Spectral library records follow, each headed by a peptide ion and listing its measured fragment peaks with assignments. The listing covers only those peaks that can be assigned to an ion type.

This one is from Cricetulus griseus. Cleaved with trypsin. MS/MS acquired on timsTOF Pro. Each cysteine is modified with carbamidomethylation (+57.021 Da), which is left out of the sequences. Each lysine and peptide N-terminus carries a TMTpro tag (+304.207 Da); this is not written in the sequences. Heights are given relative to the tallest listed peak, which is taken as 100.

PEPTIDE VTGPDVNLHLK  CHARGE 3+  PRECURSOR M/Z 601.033
110.072 100 imm(H)
270.105 4 int(GPD)
305.214 8 whole tag
376.285 9 a1
404.281 19 b1
451.318 26 y1
487.320 3 b2-H2O
505.328 19 b2
544.339 7 b3-H2O
562.349 30 b3
564.400 44 y2
659.402 4 b4
701.458 33 y3
774.429 80 b5
845.501 6 a6
873.496 20 b6
928.589 3 y5
987.544 26 b7
Certainty: high